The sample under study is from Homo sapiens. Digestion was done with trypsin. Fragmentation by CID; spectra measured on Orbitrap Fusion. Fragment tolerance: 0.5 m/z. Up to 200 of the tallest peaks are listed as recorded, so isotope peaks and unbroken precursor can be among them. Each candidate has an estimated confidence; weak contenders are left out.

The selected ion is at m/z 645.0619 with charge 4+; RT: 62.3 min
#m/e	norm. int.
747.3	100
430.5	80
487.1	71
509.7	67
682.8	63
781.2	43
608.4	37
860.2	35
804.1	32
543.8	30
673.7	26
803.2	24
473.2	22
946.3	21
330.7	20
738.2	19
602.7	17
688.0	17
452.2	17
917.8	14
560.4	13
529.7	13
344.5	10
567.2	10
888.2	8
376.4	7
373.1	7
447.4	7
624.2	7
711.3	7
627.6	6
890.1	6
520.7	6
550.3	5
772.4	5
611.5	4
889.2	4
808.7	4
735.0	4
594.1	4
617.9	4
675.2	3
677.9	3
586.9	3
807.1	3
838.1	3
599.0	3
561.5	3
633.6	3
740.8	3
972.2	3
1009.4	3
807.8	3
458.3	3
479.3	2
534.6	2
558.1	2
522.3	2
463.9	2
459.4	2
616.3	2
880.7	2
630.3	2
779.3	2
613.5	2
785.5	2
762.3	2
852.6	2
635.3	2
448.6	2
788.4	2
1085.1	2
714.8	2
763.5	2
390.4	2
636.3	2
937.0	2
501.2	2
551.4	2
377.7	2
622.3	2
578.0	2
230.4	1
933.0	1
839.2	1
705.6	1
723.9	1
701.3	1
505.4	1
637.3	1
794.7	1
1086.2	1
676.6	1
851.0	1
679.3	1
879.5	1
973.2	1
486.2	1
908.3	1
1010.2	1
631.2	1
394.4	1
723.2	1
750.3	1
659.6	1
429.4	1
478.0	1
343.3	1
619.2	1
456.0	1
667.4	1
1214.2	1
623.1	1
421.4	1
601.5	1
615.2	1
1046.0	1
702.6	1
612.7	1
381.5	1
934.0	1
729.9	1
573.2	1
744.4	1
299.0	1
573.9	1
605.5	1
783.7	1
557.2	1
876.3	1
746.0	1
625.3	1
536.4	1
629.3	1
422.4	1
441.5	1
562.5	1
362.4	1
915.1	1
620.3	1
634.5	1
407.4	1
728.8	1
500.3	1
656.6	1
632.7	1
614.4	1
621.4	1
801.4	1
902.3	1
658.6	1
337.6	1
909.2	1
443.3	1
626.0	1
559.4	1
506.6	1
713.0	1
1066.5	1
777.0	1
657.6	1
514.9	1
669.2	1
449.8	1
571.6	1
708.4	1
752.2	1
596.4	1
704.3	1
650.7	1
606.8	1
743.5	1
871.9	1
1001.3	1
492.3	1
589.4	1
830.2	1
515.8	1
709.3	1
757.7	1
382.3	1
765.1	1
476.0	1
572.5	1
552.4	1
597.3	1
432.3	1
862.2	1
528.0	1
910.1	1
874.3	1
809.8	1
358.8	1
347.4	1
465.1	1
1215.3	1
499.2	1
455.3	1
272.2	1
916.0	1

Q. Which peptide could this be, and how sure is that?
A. [TMT6plex]-C[Carbamidomethyl]C[Carbamidomethyl]HGDLLEC[Carbamidomethyl]ADDRADLAK[TMT6plex]
Match confidence: 99%

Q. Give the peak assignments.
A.
m/z 376.4: y1
m/z 447.4: y2
m/z 560.4: y3
m/z 452.2: y6^2+
m/z 509.7: y7^2+
m/z 567.2: y8^2+
m/z 602.7: y9^2+
m/z 682.8: y10^2+
m/z 747.3: y11^2+
m/z 803.2: y12^2+
m/z 860.2: y13^2+
m/z 917.8: y14^2+
m/z 946.3: y15^2+
m/z 550.3: b2
m/z 344.5: b3^2+
m/z 430.5: b5^2+
m/z 487.1: b6^2+
m/z 688.0: b9^2+
m/z 781.2: b11^2+
m/z 1009.4: b15^2+
m/z 522.3: a2
m/z 673.7: b15^3+ or y10-18^2+
m/z 738.2: y11-18^2+ or y11-17^2+
m/z 448.6: y2 isotope
m/z 551.4: b2 isotope
m/z 561.5: y3 isotope

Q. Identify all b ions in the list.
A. b2, b3, b5, b6, b9, b11 and b15.